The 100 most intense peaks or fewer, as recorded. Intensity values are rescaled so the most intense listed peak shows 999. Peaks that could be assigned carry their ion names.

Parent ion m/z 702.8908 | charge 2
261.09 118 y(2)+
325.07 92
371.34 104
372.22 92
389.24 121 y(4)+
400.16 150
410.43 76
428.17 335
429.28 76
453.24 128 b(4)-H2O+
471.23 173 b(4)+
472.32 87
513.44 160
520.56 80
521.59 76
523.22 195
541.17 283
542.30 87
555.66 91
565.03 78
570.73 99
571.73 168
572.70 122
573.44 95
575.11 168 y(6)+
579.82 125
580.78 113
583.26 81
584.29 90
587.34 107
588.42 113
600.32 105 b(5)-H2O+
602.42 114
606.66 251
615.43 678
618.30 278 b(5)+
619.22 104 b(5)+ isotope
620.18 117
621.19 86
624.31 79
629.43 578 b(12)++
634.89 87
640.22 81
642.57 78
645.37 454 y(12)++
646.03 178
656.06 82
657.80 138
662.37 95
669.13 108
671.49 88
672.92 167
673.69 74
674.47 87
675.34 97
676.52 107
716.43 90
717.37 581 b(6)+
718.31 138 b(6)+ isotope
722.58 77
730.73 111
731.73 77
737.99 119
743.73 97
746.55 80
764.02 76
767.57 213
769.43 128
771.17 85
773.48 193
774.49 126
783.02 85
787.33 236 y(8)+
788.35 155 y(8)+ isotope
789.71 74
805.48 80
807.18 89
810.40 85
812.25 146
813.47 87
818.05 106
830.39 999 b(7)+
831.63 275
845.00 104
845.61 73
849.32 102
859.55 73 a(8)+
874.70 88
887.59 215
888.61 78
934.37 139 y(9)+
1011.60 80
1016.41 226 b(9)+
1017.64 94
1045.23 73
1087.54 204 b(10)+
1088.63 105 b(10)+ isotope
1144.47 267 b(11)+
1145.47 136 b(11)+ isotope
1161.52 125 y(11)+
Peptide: DKKVFVLGEAGIE
Confidence in the match: 99%
Other contenders: -
Mods: none
Chemical formula: C64H105N15O20
Theoretical neutral mass: 1403.7660 Da
Intensity explained: 37%
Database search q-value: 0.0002
Taxon: Schizosaccharomyces pombe
Precursor neutral mass: 1403.767 Da

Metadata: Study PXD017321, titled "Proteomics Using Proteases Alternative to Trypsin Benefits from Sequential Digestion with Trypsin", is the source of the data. Species sampled: Schizosaccharomyces pombe OY26. Sample conditions: strain: oy26; material: whole cell lysate; extract: in-gel digest with AspN. Digest: Asp-N. MS instrument: LTQ Orbitrap Elite | fragmentation: CID. Fragment tolerance: 0.5 m/z.